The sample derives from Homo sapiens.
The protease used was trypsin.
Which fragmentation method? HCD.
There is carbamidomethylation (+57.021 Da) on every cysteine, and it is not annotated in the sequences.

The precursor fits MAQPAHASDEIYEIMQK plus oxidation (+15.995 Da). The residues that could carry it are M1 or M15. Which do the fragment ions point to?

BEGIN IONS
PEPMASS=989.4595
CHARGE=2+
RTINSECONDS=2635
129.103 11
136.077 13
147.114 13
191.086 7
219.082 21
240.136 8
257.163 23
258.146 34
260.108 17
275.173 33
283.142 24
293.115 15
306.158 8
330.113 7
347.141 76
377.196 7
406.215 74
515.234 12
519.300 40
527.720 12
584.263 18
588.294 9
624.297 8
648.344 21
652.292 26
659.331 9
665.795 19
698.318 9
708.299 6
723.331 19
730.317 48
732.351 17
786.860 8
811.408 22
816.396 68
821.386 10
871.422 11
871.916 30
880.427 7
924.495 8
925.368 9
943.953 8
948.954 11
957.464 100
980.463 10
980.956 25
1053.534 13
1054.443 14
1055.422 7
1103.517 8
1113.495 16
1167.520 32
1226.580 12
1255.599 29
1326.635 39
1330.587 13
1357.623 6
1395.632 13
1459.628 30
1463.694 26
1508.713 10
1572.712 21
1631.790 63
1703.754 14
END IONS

Ion evidence (b3 at 347.141, y3 at 406.215 and y14++ at 816.396) fits M1, not M15. The residue carrying it is M1: M(ox)AQPAHASDEIYEIMQK.

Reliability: high, 99%
Assignments:
mz,ion
147.114,y1
275.173,y2
406.215,y3
519.300,y4
648.344,y5
811.408,y6
924.495,y7
1053.534,y8
1255.599,y10
1326.635,y11
1463.694,y12
732.351,y12++
1631.790,y14
816.396,y14++
880.427,y15++
219.082,b2
347.141,b3
515.234,b5
652.292,b6
723.331,b7
1054.443,b10
527.720,b10++
1167.520,b11
584.263,b11++
1330.587,b12
665.795,b12++
1459.628,b13
730.317,b13++
1572.712,b14
786.860,b14++
1703.754,b15
129.103,y1-H2O
257.163,y2-H2O
258.146,y2-NH3
871.422,y15-H2O++
871.916,y15-NH3++
283.142,b3-CH4SO
330.113,b3-NH3
588.294,b6-CH4SO
659.331,b7-CH4SO
1103.517,b11-CH4SO
1395.632,b13-CH4SO
1508.713,b14-CH4SO
191.086,a2
624.297,a6
957.464,prec-CH4SO++
980.463,prec-H2O++
980.956,prec-NH3++
260.108,int. MQ
293.115,int. YE
306.158,int. PAH
377.196,int. PAHA
136.077,imm Y